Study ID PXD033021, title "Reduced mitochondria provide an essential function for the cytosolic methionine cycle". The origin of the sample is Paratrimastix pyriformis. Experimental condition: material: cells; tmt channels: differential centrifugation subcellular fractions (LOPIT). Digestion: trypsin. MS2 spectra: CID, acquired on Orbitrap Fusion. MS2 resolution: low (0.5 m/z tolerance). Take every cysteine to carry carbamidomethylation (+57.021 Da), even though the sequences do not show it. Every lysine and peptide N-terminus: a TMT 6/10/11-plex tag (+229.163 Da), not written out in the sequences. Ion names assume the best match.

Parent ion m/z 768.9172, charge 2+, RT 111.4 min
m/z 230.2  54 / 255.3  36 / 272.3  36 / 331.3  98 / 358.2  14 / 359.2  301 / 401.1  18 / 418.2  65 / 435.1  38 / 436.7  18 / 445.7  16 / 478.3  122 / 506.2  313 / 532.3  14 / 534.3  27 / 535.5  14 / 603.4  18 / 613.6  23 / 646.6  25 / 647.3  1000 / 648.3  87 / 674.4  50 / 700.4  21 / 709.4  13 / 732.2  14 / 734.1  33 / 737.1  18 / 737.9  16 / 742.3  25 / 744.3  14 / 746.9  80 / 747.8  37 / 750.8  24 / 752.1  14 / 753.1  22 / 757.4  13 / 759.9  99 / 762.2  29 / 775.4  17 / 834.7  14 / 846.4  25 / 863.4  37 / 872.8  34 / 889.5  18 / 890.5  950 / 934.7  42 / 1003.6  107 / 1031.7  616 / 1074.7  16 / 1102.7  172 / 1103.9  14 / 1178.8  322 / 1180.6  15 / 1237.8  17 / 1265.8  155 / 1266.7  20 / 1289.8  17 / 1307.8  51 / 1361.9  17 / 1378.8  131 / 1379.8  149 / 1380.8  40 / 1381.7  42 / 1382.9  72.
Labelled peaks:
ion	m/z
y2	272.3
y3	435.1
y4	534.3
y5	647.3
y7	863.4
y8	934.7
y9	1031.7
y10	1178.8
b1	359.2
b2	506.2
b4	674.4
b6	890.5
b7	1003.6
b8	1102.7
b9	1265.8
y2-NH3	255.3
y3-NH3	418.2
y7-NH3	846.4
a1	331.3
a2	478.3
a4	646.6
p-H2O(2+)	759.9
y5 13C	648.3
b8 13C	1103.9
b9 13C	1266.7
Candidates:
- EFPATDLVYPR [99%]
PTMs: only the fixed ones
Formula: C69[13C]4H110N15[15N]O20
Calculated mass: 1535.8187 Da
Error: +0.8 ppm
Bond coverage: 8 of 10
Source protein: Tenascin (PAPYR_951, A0ABQ8UT77)
Specificity: one end was not made by the enzyme
Order not shown by the fragments: T5-D6, P10-R11